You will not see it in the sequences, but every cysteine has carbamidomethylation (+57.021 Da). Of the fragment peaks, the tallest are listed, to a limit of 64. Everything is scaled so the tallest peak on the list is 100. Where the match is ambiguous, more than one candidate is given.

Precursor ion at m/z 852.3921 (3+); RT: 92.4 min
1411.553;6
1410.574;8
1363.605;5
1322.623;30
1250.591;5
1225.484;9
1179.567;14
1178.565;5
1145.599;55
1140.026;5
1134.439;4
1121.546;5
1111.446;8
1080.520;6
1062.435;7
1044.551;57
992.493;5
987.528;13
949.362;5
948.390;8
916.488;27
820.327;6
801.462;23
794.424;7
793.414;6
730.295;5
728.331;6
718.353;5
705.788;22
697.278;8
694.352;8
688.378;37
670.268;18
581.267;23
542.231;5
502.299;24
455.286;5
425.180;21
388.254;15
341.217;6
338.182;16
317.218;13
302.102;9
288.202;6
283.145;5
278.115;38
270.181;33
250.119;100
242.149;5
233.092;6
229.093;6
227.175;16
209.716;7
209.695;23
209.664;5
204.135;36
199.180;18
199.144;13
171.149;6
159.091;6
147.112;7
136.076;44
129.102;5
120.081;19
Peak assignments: 147.11 (y1 +K) | 204.14 (y2 +G) | 317.22 (y3 +L) | 388.25 (y4 +A) | 502.30 (y5 +N) | 688.38 (y6 +W) | 801.46 (y7 +L) | 916.49 (y8 +D) | 987.53 (y9 +A) | 1044.55 (y10 +G) | 1145.60 (y11 +T) | 278.12 (b2 +NY) | 425.18 (b3 +F) | 820.33 (b6 +EEH) | 948.39 (b7 +Q) | 1111.45 (b8 +Y) | 1225.48 (b9 +N) | 670.27 (b10^2 +N) | 1410.57 (b11 +A) | 705.79 (b11^2) | 129.10 (y1-H2O) | 697.28 (b11-NH3^2) | 250.12 (a2) | 229.09 (internal NN) | 242.15 (internal ALG) | 120.08 (immonium F) | 136.08 (immonium Y) | 159.09 (immonium W)
Suggested sequence: NYFEEHQYNNATGADLWNALGK
Conf.: near certain
Competing matches: nothing close
Modified residues: none
Elemental formula: C114H159N31O37
Calculated monoisotopic mass: 2554.1513 Da
Protein match: Aminopeptidase (BSQ49_00620, A0A3S6QR89)
Location: 401-422
Taxon: Liquorilactobacillus hordei
Observed mass: 2554.154 Da
Residues the ladder does not order: N1-Y2, E4-H6

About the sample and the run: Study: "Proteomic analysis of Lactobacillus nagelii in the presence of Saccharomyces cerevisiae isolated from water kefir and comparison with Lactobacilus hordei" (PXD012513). Sample conditions: organism: Liquorilactobacillus hordei; strain: TMW 1.1822; material: whole culture cells; treatment: none (single culture); time: 10 hour; medium: water kefir medium. Proteins were cut into peptides with trypsin. The peptide ions were fragmented by HCD; the mass spectrometer was Q Exactive HF.